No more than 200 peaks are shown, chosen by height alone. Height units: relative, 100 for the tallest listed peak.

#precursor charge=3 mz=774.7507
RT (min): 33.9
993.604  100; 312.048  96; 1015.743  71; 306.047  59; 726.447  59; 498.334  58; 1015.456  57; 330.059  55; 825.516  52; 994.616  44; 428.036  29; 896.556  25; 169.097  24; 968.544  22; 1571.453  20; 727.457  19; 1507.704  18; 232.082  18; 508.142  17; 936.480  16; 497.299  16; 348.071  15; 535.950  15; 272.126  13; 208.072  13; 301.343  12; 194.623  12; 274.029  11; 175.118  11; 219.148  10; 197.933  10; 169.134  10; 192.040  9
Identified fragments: 993.604 [y9]; 726.447 [y6]; 498.334 [y4]; 825.516 [y7]; 994.616 [y9 isotope]; 896.556 [y8]; 727.457 [y6 isotope]; 936.480 [b9]; 175.118 [y1]; 219.148 [a2]
Top hit: FVGLFTAEAYETPAVEVPLIR
How sure: 0.90
Modified residues: none
Explained intensity: 39%
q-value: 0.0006
Source protein: NAD-specific glutamate dehydrogenase GdhZ (gdhZ, A0A0H3C571)
Residues the ladder does not order: F1-A9, Y10-T12, E16-V17, P18-I20

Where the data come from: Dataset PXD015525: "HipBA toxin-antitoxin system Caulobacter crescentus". The sample was taken from Caulobacter vibrioides NA1000. Experimental condition: strain: NA1000; material: cells; genotype: wild type; time: exponential phase; medium: PYE; extract: SCX fraction, IMAC phosphopeptide enrichment. Proteolysis was carried out with trypsin. Spectra from Q Exactive, fragmentation method HCD.